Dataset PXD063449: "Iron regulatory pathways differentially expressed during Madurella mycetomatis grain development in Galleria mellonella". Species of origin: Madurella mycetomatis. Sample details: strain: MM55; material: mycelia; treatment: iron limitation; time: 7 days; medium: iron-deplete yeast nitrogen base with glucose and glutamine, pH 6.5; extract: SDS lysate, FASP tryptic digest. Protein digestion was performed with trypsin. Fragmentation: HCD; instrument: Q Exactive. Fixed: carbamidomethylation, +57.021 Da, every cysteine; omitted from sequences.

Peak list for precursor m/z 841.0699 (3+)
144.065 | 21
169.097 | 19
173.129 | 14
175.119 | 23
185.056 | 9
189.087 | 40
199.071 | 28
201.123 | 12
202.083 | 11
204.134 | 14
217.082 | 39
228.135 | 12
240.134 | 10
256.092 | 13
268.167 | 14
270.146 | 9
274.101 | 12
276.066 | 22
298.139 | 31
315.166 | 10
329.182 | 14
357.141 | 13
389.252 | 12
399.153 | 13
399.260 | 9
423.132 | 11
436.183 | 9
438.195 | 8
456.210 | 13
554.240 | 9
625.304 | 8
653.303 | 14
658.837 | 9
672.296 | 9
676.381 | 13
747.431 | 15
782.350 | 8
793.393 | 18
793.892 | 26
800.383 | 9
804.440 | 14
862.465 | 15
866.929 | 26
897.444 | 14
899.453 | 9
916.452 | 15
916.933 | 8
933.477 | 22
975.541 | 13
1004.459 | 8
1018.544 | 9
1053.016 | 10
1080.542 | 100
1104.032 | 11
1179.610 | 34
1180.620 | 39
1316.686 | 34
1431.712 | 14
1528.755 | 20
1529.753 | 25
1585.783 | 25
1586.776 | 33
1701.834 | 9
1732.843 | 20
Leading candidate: DTVTDGTVFGPDHVFEQTWTLR - 99%
Modified residues: none; Molecular formula: C113H165N29O37; Monoisotopic mass: 2520.1921 Da; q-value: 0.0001; Protein: Next to BRCA1 gene 1 protein (MMYC01_202256, A0A175WAK3); Position in protein: 616-637; Protein's organism: Madurella mycetomatis; Neutral mass: 2520.188 Da
Identified fragments: 175.119 -> y_1 | 389.252 -> y_3 | 676.381 -> y_5 | 804.440 -> y_6 | 933.477 -> y_7 | 1080.542 -> y_8 | 1179.610 -> y_9 | 1316.686 -> y_10 | 658.837 -> y_10(2+) | 1431.712 -> y_11 | 1528.755 -> y_12 | 1585.783 -> y_13 | 793.393 -> y_13(2+) | 1732.843 -> y_14 | 866.929 -> y_14(2+) | 916.452 -> y_15(2+) | 1053.016 -> y_18(2+) | 217.082 -> b_2 | 199.071 -> b_2-H2O | 298.139 -> b_3-H2O | 672.296 -> b_7-H2O | 189.087 -> a_2 | 173.129 -> internal-TV-CO | 201.123 -> internal-TV | 256.092 -> internal-TDG-H2O | 274.101 -> internal-TDG | 793.892 -> y_13(2+) 13C | 1180.620 -> y_9 13C | 1529.753 -> y_12 13C | 1586.776 -> y_13 13C